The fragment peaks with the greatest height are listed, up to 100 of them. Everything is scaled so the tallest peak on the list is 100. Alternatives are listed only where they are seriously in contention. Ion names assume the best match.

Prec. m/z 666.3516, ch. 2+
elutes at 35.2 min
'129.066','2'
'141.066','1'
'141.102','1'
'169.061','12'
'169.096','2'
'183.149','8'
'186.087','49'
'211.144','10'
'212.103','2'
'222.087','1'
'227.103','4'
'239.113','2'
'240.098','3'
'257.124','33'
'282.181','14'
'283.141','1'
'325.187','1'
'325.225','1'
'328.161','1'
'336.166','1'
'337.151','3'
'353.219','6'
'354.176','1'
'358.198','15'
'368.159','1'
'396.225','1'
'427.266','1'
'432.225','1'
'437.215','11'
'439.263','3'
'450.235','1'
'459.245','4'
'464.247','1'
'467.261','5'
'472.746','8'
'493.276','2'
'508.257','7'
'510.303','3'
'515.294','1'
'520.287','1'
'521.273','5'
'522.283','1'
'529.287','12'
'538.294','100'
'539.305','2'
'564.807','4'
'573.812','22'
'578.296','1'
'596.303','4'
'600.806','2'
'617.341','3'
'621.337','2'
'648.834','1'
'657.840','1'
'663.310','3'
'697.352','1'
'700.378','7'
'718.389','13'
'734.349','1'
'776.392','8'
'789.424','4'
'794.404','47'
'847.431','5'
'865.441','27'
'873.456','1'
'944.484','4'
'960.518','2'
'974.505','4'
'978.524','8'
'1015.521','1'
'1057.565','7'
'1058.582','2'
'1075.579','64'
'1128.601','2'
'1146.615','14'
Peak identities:
- 358.198: y3 +PEL
- 459.245: y4 +T
- 596.303: y5 +H
- 697.352: y6 +T
- 794.404: y7 +P
- 865.441: y8 +A
- 978.524: y9 +L
- 1075.579: y10 +P
- 1146.615: y11 +A
- 573.812: y11++
- 186.087: b2 +GQ
- 257.124: b3 +A
- 354.176: b4 +P
- 467.261: b5 +L
- 538.294: b6 +A
- 873.456: b9 +PTH
- 974.505: b10 +T
- 600.806: b12++ +PE
- 578.296: y5-H2O
- 776.392: y7-H2O
- 847.431: y8-H2O
- 960.518: y9-H2O
- 1057.565: y10-H2O
- 529.287: y10-H2O++
- 1128.601: y11-H2O
- 564.807: y11-H2O++
- 169.061: b2-NH3
- 239.113: b3-H2O
- 240.098: b3-NH3
- 336.166: b4-H2O
- 337.151: b4-NH3
- 450.235: b5-NH3
- 520.287: b6-H2O
- 521.273: b6-NH3
- 617.341: b7-H2O
- 718.389: b8-H2O
- 439.263: a5
- 510.303: a6
- 657.840: precursor-NH3++
- 141.102: internal-AP-CO
- 169.096: internal-AP
- 183.149: internal-PL-CO
- 211.144: internal-PL
- 227.103: internal-PE
- 282.181: internal-APL
- 353.219: internal-APLA
- 437.215: internal-PTHT
- 663.310: internal-PTHTPE
Peptide: GQAPLAPTHTPEL
ID confidence: very high, 99%
Mods: none
Explained intensity: 90%
Bonds covered: 10 of 12
Neutral mass: 1330.689 Da
Residues whose order the peaks leave open: G1-Q2, P11-E12

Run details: Recorded for this sample: run type: standard. The data were collected using HCD fragmentation. Origin: chemical peptide synthesis.